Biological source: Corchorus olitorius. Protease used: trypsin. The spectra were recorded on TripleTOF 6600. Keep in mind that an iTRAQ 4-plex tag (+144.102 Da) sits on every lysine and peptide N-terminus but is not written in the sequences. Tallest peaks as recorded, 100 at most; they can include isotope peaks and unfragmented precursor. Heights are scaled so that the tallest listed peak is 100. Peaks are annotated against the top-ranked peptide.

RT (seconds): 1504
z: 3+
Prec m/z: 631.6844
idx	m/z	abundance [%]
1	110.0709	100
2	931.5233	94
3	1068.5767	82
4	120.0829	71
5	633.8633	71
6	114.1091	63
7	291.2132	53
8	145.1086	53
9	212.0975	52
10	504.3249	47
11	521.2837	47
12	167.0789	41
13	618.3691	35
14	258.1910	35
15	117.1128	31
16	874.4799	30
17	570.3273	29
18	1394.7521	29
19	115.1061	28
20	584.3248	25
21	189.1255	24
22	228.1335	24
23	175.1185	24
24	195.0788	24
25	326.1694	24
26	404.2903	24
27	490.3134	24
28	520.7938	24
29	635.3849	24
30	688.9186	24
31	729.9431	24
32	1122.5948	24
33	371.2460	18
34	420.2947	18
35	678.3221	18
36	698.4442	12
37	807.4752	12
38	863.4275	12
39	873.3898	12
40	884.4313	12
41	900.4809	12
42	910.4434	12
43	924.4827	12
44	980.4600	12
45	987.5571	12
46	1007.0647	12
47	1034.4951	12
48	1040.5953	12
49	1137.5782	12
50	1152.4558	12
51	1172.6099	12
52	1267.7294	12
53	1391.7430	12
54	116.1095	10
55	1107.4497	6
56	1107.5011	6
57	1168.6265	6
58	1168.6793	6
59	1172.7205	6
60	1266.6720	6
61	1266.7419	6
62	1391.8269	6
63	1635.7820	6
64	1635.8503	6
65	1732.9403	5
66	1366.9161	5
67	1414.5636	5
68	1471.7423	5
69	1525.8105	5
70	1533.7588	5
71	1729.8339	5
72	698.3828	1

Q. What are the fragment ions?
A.
y2 +IG	189.1255
y15	1635.8503
b1 +I	258.1910
b3 +FV	504.3249
b4 +N	618.3691
b6 +QQ	874.4799
b7 +G	931.5233
b8 +H	1068.5767
b9^2 +V	584.3248
b10 +V	1266.7419
b10^2	633.8633
b11 +Q	1394.7521
y14-NH3	1471.7423
b15-H2O^2	900.4809
internal VQ	228.1335
imm H	110.0709
imm F	120.0829
tag ion	145.1086
tag reporter	114.1091
tag reporter	115.1061
tag reporter	116.1095
tag reporter	117.1128

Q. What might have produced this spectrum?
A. {"IFVNQQGHVVQVPNIG": 0.99}

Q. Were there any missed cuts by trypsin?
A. Zero missed sites.

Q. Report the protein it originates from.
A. Proteinase inhibitor I13, potato inhibitor I (COLO4_05579, A0A1R3KQH1), residues 154 to 169.

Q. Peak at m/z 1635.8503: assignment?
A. That's y15 at m/z 1635.8503, in other words the last 15 residues (FVNQQGHVVQVPNIG), charge 1+.

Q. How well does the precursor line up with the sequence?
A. The calculated m/z is 631.6869, so the error is -4.0 ppm.